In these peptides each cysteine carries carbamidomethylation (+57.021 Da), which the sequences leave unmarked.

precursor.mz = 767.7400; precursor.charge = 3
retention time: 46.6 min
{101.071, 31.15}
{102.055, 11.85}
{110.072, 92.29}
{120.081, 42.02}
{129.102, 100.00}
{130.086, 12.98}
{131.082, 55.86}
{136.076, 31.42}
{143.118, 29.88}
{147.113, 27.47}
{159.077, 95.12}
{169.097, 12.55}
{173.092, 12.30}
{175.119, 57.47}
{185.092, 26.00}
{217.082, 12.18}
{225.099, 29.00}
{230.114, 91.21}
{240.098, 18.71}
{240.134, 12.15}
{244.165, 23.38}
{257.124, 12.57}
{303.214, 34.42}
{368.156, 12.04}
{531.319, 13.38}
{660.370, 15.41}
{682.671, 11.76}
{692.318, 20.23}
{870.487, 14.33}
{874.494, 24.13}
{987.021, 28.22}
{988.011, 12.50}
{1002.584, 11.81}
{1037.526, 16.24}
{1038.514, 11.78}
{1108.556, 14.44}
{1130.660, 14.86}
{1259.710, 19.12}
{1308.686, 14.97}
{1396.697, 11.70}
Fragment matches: [(101.071, "immonium Q"), (102.055, "immonium E"), (131.082, "a2"), (159.077, "b2"), (175.119, "y1"), (217.082, "internal SE"), (230.114, "b3"), (257.124, "internal QQ"), (303.214, "y2"), (531.319, "y4"), (660.370, "y5"), (874.494, "y7"), (987.021, "y16^2"), (1002.584, "y8"), (1130.660, "y9"), (1259.710, "y10")]
Peptide matches: {"SAAVSEQQQLEQKTLEVEKR": 0.99}
Calculated monoisotopic mass: 2300.1972 Da; Explained intensity: 46%; Backbone bonds with an ion: 11 of 19; From protein: Nuclear receptor corepressor 1 (NCOR1, O75376); Location: 1857-1876; Protein's organism: Homo sapiens; Neutral mass: 2300.198 Da; Residues the ladder does not order: S1-A2, S5-L10, T14-L15, V17-E18

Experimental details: The sample is from Homo sapiens. Conditions of this sample: material: peripheral blood mononuclear cells; treatment: inflammatory stimulation plus dexamethasone; extract: nuclear proteins; method: Q Exactive LC-MS/MS. Enzymatic digestion was performed using trypsin. Fragmentation by HCD.